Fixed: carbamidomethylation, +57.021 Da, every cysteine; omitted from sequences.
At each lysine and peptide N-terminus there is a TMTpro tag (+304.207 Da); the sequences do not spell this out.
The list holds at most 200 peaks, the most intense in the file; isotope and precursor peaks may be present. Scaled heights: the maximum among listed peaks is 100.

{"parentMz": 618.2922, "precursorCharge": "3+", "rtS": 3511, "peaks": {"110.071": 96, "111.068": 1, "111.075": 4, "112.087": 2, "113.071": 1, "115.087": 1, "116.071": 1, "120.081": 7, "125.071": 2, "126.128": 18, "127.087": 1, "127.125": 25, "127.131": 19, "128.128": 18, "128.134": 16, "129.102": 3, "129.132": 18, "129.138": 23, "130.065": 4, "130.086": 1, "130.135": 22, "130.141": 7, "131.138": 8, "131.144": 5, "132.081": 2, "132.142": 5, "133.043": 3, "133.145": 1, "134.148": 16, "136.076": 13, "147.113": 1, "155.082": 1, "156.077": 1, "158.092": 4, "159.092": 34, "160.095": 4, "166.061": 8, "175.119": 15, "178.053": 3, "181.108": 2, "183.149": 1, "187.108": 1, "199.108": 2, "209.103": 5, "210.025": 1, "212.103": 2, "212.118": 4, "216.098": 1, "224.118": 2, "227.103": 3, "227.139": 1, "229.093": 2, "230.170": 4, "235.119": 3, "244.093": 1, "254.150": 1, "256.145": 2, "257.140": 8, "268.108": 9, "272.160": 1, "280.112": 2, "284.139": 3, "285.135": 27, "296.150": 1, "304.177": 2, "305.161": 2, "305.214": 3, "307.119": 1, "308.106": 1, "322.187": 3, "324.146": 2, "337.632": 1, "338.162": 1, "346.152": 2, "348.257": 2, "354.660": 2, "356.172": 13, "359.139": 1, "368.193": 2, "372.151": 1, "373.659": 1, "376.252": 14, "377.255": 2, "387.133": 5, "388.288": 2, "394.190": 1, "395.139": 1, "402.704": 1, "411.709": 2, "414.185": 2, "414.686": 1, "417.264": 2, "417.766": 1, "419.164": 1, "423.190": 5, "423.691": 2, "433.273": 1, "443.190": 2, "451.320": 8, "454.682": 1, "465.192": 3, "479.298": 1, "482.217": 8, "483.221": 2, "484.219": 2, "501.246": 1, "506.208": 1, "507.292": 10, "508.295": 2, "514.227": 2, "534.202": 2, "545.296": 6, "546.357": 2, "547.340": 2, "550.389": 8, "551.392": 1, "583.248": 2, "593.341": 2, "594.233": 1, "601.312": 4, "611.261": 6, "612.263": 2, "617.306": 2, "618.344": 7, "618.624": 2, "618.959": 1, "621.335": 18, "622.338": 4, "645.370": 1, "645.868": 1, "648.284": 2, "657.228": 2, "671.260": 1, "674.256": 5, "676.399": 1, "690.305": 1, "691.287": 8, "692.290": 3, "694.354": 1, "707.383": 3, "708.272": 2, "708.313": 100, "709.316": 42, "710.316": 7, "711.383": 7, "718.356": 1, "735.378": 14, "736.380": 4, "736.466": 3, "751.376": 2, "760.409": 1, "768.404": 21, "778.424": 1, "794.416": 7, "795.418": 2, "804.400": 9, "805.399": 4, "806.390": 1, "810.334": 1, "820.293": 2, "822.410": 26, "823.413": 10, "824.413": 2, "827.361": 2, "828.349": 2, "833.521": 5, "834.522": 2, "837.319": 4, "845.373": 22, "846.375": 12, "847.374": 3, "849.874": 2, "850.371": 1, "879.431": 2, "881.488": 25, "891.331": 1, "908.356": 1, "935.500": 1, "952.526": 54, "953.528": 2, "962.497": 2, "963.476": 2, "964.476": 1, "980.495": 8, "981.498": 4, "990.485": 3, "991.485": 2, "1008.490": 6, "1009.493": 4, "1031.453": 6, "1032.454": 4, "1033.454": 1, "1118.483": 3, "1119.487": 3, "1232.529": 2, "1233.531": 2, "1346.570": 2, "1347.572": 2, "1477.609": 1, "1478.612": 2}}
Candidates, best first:
- AMNNSWHPECFR: 99%
Modified residues: only the fixed ones
Matched intensity: 69%
Protein: LIM and senescent cell antigen-like-containing domain protein 1 (Lims1, Q99JW4)
Organism: Mus musculus
Peak identities:
m/z 110.071: immonium H
m/z 111.075: immonium H 13C
m/z 112.087: immonium R-NH3
m/z 120.081: immonium F
m/z 126.128: tag reporter
m/z 127.125: tag reporter
m/z 127.131: tag reporter
m/z 128.128: tag reporter
m/z 128.134: tag reporter
m/z 129.132: tag reporter
m/z 129.138: tag reporter
m/z 130.135: tag reporter
m/z 130.141: tag reporter
m/z 131.138: tag reporter
m/z 131.144: tag reporter
m/z 132.142: tag reporter
m/z 133.043: immonium C(cam)
m/z 133.145: tag reporter
m/z 134.148: tag reporter
m/z 158.092: y1-NH3
m/z 159.092: immonium W
m/z 160.095: immonium W 13C
m/z 175.119: y1
m/z 199.108: int PE-CO
m/z 227.103: int PE
m/z 229.093: int NN
m/z 235.119: int HP
m/z 280.112: int CF-CO
m/z 296.150: int WH-CO
m/z 304.177: y2-H2O
m/z 305.161: y2-NH3
m/z 305.214: whole tag
m/z 308.106: int CF
m/z 322.187: y2
m/z 324.146: int WH
m/z 348.257: a1
m/z 354.660: y5^2
m/z 376.252: b1
m/z 377.255: b1 13C
m/z 387.133: int PEC
m/z 414.185: y6-H2O^2
m/z 414.686: y6-H2O^2 13C
m/z 423.190: y6^2
m/z 423.691: y6^2 13C
m/z 465.192: y3-NH3
m/z 479.298: a2
m/z 482.217: y3
m/z 483.221: y3 13C
m/z 507.292: b2
m/z 508.295: b2 13C
m/z 534.202: int PECF
m/z 593.341: a3
m/z 594.233: y4-NH3
m/z 611.261: y4
m/z 612.263: y4 13C
m/z 621.335: b3
m/z 622.338: b3 13C
m/z 690.305: y5-H2O
m/z 691.287: y5-NH3
m/z 692.290: y5-NH3 13C
m/z 707.383: a4
m/z 708.313: y5
m/z 709.316: y5 13C
m/z 710.316: y5 13C2
m/z 718.356: b4-NH3
m/z 735.378: b4
m/z 736.380: b4 13C
m/z 794.416: a5
m/z 795.418: a5 13C
m/z 804.400: b5-H2O
m/z 805.399: b5-H2O 13C
m/z 822.410: b5
m/z 823.413: b5 13C
m/z 824.413: b5 13C2
m/z 827.361: y6-H2O
m/z 828.349: y6-NH3
m/z 845.373: y6
m/z 846.375: y6 13C
m/z 847.374: y6 13C2
m/z 980.495: a6
m/z 981.498: a6 13C
m/z 990.485: b6-H2O
m/z 991.485: b6-H2O 13C
m/z 1008.490: b6
m/z 1009.493: b6 13C
m/z 1031.453: y7
m/z 1032.454: y7 13C
m/z 1033.454: y7 13C2
m/z 1118.483: y8
m/z 1119.487: y8 13C
m/z 1232.529: y9
m/z 1233.531: y9 13C
m/z 1346.570: y10
m/z 1347.572: y10 13C
m/z 1477.609: y11
m/z 1478.612: y11 13C

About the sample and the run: The study's record names Acyrthosiphon pisum and Mus musculus. Experimental condition: material: tissue membrane protein fraction (pooled TMT mix of six tissues); tmt channels: kidney, heart, brain, liver, brown adipose tissue, white adipose tissue (2 replicates each), tissue mixture; extract: SDC-ACE enriched de-palmitoylated peptides; method: TMTpro labelling, high pH RP fractionation, Orbitrap Exploris 480, HCD; fraction: high pH fraction 04. Protease for the digest: trypsin. Fragmentation was carried out by HCD.